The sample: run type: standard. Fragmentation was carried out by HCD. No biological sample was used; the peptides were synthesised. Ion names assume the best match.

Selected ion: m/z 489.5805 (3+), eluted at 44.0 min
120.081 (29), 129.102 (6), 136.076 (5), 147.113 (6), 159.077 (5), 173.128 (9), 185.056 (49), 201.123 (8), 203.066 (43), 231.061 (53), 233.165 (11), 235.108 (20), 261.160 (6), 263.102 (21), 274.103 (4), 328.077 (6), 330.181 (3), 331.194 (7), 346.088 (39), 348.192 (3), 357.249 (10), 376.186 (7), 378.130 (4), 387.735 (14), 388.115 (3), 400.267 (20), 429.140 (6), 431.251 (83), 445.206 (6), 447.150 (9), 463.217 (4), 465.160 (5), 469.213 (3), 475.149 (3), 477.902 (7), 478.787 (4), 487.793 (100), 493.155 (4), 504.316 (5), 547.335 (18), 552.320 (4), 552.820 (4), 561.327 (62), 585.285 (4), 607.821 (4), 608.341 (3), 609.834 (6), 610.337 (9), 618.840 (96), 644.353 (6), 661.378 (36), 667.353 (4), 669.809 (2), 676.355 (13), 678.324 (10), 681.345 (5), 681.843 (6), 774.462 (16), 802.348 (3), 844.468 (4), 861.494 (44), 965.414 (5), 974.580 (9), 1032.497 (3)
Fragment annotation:
y1 +K 147.113
y3 +PR 400.267
y4 +F 547.335
y5 +N 661.378
y5 2+ 331.194
y6 +L 774.462
y6 2+ 387.735
y7 +S 861.494
y7 2+ 431.251
y8 +L 974.580
y8 2+ 487.793
y9 2+ +F 561.327
y10 2+ +D 618.840
y11 2+ +D 676.355
b2 +DD 231.061
b3 +D 346.088
b4 +F 493.155
y1-H2O 129.102
y5-NH3 644.353
y7-NH3 844.468
y8-H2O 2+ 478.787
y9-H2O 2+ 552.320
y10-H2O 2+ 609.834
y11-H2O 2+ 667.353
b3-H2O 328.077
b4-H2O 475.149
a2 203.066
a4 465.160
LS-CO internal 173.128
LS internal 201.123
FL-CO internal 233.165
DF-CO internal 235.108
FL internal 261.160
DF internal 263.102
FLS-H2O internal 330.181
FLS internal 348.192
DFL internal 376.186
DDF internal 378.130
DFLS internal 463.217
imm. F 120.081
y9-H2O 2+ 13C 552.820
y10-H2O 2+ 13C 610.337
Match: DDDFLSLNFPRK, 0.99
Modified residues: none
Molecular formula: C66H99N17O21
Explained intensity: 84%
Bond coverage: 10 of 11
Precursor neutral mass: 1465.720 Da
Order not shown by the fragments: P10-R11